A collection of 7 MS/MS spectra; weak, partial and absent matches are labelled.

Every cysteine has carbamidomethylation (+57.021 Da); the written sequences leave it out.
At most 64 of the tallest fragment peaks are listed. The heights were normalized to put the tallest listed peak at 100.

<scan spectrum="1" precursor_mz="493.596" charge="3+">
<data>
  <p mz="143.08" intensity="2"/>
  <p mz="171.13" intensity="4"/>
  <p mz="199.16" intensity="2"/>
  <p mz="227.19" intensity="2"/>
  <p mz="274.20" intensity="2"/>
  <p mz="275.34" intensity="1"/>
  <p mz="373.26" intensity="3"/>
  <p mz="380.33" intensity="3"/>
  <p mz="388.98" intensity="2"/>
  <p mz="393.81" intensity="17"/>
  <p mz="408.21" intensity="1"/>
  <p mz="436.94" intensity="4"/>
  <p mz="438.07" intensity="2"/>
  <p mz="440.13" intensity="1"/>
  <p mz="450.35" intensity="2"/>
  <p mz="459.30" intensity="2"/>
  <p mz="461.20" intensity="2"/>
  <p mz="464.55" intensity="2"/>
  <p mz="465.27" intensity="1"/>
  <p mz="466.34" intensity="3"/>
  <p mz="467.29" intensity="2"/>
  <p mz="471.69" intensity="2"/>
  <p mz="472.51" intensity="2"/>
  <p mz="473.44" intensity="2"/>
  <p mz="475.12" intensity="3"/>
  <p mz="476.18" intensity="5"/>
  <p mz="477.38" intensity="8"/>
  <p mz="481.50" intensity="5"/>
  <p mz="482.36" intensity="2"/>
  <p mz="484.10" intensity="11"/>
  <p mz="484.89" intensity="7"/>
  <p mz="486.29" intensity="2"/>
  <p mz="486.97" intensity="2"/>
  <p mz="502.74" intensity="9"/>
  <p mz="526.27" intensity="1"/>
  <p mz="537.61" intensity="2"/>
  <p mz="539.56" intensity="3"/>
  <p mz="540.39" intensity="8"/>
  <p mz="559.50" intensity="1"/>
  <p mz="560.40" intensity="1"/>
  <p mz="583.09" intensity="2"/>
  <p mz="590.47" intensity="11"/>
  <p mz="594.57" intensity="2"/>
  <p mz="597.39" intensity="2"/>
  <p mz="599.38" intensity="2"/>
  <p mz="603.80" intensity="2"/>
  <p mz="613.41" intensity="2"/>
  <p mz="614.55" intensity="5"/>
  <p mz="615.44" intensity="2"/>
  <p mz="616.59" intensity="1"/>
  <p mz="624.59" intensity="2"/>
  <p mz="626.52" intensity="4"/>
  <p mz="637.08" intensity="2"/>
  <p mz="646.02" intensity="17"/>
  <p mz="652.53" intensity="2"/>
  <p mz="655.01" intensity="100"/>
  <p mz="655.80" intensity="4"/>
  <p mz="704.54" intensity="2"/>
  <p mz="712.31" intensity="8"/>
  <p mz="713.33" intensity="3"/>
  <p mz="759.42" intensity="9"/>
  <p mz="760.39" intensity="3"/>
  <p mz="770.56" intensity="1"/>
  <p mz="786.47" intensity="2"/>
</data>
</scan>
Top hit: no peptide assigned

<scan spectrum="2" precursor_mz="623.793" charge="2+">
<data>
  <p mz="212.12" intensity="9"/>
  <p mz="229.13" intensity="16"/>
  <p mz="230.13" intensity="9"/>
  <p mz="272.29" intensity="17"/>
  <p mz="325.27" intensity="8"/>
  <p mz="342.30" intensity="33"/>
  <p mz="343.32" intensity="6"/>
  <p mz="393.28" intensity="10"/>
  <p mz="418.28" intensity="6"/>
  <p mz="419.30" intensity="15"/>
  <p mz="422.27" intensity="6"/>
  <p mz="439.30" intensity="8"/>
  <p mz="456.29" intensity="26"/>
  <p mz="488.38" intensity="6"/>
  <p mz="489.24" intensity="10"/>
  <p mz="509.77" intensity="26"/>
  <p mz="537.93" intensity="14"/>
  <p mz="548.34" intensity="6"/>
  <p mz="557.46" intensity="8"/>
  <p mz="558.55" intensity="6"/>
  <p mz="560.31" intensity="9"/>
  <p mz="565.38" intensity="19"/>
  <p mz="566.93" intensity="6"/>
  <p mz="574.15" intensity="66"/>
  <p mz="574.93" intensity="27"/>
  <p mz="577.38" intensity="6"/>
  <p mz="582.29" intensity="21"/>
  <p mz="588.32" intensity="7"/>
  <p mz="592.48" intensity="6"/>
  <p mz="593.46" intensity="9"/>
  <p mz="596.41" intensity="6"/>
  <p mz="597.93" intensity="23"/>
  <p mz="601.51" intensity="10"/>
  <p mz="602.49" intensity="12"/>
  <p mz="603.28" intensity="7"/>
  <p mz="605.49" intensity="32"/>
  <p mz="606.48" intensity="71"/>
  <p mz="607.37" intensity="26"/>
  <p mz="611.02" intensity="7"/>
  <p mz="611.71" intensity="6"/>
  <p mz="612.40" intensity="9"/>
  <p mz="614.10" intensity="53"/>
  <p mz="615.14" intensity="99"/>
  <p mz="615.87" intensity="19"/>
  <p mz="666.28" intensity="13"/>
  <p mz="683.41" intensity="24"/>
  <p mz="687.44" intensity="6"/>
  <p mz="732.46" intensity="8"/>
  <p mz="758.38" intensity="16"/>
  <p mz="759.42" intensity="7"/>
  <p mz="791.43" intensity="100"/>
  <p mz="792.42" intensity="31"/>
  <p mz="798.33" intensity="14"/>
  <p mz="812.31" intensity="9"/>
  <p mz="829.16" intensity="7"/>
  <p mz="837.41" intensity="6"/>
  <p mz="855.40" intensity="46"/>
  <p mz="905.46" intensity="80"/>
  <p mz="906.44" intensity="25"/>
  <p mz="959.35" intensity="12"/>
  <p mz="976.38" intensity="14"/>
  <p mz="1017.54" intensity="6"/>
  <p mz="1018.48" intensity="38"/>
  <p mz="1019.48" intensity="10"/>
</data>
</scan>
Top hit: NNINPEFNER
Posterior probability: 0.90
Molecular formula: C52H79N17O19
Intensity explained: 44%
Fragment annotation: 791.43 -> y6 | 615.14 -> precursor-H2O^2 | 905.46 -> y7 | 1018.48 -> y8 | 342.30 -> b3 | 792.42 -> y6 13C | 509.77 -> y8^2 | 456.29 -> b4 | 906.44 -> y7 13C | 565.38 -> y4 | 229.13 -> b2 | 1019.48 -> y8 13C | 212.12 -> b2-NH3 | 812.31 -> b7-NH3 | 439.30 -> b4-NH3 | 325.27 -> b3-NH3 | 566.93 -> y9^2 | 418.28 -> y3 | 548.34 -> y4-NH3

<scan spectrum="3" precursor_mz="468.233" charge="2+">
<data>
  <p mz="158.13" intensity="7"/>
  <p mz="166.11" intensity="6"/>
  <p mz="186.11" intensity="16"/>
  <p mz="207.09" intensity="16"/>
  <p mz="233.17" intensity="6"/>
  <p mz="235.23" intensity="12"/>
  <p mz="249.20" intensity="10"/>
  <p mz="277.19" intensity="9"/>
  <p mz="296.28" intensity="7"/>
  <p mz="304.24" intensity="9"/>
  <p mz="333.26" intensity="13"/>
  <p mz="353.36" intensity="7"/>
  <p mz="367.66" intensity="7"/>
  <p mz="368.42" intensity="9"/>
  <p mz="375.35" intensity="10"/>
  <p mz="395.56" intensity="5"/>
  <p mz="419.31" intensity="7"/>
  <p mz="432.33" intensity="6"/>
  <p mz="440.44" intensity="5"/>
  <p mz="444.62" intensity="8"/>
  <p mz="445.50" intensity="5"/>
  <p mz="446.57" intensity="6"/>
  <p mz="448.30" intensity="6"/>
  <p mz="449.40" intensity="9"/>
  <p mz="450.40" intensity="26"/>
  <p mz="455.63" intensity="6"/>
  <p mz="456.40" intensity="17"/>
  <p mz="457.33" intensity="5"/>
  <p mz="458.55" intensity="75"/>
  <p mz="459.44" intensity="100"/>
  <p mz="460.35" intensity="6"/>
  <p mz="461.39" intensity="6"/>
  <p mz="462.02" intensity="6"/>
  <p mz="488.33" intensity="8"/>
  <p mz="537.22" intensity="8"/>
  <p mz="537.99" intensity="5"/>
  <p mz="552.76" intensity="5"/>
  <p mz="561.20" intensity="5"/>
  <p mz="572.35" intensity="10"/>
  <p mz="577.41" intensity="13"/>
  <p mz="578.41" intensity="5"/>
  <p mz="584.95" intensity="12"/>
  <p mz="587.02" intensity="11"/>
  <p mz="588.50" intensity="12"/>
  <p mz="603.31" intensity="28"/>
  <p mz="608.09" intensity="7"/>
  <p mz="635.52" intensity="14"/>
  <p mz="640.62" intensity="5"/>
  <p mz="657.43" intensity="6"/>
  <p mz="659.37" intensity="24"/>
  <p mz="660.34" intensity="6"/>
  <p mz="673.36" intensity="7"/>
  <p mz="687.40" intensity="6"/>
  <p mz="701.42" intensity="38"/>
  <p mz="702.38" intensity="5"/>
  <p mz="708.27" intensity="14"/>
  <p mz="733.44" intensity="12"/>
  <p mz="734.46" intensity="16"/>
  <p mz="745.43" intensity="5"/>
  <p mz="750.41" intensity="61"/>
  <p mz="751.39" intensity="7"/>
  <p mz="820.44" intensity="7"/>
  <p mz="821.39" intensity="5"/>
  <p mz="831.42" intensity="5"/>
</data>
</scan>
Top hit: NAFDLAER
Posterior probability: 0.90
Molecular formula: C40H62N12O14
Intensity explained: 33%
Fragment annotation: 459.44 -> precursor-H2O^2 | 750.41 -> y6 | 603.31 -> y5 | 186.11 -> b2 | 333.26 -> b3 | 733.44 -> y6-NH3 or a7 | 375.35 -> y3 | 304.24 -> y2 | 488.33 -> y4 | 751.39 -> y6 13C | 448.30 -> b4 | 561.20 -> b5

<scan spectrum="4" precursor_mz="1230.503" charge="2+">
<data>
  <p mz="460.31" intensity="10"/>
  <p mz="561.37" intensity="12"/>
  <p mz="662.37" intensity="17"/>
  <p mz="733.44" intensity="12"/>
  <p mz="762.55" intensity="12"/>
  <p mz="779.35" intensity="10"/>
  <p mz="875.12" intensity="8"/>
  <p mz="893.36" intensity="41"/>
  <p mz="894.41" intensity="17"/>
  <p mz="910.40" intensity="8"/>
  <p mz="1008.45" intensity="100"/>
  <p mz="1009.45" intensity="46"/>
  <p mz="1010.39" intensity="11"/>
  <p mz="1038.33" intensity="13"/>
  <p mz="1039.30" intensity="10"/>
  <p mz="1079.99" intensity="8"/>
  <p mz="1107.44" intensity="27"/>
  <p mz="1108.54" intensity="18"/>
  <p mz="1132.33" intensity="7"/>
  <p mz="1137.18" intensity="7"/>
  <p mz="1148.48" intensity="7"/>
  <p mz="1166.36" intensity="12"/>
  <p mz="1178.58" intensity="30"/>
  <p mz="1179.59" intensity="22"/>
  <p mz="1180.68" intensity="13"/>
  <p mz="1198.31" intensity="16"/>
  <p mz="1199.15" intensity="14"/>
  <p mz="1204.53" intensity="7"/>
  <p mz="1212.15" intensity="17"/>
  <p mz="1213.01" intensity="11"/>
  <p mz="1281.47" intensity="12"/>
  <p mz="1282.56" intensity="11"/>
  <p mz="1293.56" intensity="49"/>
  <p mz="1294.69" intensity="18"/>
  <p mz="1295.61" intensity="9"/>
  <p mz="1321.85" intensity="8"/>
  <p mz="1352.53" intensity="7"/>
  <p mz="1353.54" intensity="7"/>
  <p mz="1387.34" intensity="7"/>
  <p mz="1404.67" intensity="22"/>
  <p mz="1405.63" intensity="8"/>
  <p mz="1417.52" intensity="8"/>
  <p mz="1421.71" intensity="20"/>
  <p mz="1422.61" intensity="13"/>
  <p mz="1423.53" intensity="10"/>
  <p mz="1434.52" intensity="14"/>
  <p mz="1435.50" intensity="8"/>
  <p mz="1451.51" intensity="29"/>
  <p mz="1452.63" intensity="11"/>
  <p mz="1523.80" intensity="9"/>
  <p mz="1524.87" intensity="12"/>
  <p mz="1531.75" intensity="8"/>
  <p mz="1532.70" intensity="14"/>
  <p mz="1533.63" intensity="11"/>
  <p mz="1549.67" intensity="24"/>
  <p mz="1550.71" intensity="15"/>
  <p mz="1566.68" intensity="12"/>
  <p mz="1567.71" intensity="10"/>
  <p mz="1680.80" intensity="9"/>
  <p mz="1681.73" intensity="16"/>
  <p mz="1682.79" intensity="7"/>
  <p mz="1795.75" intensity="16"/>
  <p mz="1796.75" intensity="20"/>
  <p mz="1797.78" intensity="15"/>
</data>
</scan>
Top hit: unidentified

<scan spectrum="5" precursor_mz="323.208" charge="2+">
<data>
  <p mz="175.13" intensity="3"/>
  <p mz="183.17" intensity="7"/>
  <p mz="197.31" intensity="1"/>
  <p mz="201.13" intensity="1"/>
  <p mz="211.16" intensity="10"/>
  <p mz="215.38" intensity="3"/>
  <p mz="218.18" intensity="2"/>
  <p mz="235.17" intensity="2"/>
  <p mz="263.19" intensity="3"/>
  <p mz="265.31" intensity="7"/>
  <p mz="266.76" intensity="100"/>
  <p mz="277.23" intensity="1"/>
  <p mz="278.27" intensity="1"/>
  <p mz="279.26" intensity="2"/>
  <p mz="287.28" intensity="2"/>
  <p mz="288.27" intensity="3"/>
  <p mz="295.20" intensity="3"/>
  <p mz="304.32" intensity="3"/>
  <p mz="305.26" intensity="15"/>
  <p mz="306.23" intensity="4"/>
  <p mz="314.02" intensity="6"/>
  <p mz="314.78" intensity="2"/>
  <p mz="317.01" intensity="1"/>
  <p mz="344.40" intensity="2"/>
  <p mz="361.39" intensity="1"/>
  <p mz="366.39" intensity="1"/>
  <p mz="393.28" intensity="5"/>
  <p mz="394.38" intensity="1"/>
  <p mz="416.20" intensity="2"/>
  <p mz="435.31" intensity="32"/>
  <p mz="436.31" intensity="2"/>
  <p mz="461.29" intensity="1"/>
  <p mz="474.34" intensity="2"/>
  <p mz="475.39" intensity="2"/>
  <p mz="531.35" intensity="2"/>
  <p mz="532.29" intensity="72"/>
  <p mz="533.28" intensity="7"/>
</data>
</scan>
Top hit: unknown

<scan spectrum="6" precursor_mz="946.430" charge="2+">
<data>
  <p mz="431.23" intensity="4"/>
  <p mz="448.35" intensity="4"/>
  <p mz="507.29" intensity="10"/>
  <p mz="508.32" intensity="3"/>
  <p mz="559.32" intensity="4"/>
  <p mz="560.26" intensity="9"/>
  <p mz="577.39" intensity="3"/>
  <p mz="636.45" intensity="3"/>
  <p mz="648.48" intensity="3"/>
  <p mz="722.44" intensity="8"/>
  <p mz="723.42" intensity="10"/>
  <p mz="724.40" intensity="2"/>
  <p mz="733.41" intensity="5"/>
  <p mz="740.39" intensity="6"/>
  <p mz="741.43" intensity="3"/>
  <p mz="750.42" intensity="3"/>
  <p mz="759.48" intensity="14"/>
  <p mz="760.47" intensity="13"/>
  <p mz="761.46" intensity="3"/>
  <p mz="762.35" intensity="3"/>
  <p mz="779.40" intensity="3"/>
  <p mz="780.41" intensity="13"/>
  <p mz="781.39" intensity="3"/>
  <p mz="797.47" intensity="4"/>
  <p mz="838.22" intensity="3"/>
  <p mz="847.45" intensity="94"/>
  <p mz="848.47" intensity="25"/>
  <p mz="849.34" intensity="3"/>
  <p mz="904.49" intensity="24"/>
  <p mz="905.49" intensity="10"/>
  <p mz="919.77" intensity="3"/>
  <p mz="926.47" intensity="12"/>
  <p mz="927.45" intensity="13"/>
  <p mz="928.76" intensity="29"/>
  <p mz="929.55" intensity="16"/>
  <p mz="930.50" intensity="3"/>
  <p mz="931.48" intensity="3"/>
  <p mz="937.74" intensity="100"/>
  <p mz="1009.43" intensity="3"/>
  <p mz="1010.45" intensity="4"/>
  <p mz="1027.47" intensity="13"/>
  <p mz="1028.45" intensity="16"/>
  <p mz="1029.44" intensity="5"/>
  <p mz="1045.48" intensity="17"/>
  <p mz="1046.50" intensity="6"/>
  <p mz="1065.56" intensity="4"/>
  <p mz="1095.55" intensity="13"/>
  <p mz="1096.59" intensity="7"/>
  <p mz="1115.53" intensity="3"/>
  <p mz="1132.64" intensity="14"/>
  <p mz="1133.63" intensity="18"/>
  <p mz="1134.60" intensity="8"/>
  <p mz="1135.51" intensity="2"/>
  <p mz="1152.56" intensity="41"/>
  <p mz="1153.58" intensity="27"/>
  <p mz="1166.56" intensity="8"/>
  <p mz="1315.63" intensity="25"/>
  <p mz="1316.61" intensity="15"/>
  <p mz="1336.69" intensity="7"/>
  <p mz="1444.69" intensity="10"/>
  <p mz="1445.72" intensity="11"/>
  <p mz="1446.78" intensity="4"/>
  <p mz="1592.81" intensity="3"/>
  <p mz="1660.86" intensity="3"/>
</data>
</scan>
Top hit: unknown

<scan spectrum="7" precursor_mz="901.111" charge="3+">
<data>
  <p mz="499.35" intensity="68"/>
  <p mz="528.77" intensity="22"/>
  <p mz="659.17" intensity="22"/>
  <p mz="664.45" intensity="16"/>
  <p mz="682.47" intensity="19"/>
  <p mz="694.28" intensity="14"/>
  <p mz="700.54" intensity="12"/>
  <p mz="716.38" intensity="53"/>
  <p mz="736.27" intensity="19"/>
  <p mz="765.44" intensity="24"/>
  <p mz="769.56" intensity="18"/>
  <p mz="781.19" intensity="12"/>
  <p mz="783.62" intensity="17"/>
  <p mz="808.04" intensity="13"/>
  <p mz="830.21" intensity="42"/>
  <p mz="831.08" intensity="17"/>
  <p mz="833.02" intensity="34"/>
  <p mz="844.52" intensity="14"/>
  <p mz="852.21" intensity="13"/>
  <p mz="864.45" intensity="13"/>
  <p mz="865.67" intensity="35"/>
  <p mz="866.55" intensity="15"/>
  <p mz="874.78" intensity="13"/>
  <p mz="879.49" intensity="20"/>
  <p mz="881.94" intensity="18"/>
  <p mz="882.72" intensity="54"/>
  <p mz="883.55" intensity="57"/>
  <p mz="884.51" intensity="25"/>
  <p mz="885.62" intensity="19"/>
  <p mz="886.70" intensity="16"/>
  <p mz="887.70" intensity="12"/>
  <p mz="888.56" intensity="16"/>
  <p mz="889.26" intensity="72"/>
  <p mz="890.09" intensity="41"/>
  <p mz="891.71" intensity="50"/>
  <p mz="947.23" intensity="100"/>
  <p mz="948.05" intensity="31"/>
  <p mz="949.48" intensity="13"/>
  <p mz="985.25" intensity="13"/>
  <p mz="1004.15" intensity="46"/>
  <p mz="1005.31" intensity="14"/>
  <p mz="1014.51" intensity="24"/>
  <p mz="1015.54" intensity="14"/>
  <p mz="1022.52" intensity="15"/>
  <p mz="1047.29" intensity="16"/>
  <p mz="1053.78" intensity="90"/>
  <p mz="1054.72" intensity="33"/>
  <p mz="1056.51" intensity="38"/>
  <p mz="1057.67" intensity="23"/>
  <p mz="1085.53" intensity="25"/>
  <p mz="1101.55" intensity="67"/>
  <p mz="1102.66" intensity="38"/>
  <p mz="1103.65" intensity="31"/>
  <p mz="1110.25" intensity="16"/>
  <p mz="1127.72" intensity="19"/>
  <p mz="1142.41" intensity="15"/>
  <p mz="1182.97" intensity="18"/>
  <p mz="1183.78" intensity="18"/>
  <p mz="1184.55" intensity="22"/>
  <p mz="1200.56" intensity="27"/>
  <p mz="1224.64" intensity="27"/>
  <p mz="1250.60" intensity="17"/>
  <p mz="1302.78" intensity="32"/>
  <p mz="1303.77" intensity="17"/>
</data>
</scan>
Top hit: no reliable match

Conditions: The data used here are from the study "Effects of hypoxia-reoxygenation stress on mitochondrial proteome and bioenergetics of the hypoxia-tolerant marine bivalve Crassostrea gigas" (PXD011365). The origin of the sample is Magallana gigas. Digestion of the proteins employed trypsin. Low-resolution MS/MS; allow 0.5 m/z on fragment masses.